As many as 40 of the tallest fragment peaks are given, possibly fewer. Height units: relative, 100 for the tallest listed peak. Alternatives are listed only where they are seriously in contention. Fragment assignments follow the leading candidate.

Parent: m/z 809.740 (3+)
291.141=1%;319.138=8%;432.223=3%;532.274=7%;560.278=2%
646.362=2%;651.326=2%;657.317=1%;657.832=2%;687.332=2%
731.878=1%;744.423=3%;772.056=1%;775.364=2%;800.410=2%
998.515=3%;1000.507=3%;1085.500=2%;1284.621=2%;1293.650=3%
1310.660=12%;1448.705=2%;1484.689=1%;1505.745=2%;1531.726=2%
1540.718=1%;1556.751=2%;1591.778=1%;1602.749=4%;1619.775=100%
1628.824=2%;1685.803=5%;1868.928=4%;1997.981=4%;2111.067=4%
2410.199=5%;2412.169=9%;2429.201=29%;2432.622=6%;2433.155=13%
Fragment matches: a3 = 291.141, b3 = 319.138, b4 = 432.223, b5 = 560.278, b15-NH3++ = 800.410, y18++ = 998.515, b12-H2O = 1284.621
Candidates: {"NGFIQSLKDDPSVSKEILAEAK plus a calcium ion in place of two protons (+37.947 Da), site not determined": 0.40, "another sequence or form": 0.60}
Measured neutral mass: 2426.198 Da

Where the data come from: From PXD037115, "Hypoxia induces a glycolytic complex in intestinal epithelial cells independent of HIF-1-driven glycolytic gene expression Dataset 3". The biological material was derived from Homo sapiens. Conditions of this sample: strain: Caco-2; material: cells. The peptides come from proteins digested with trypsin. The instrument in this experiment was Q Exactive. Fragment m/z values are singly charged equivalents where a charge could be assigned, and as recorded otherwise.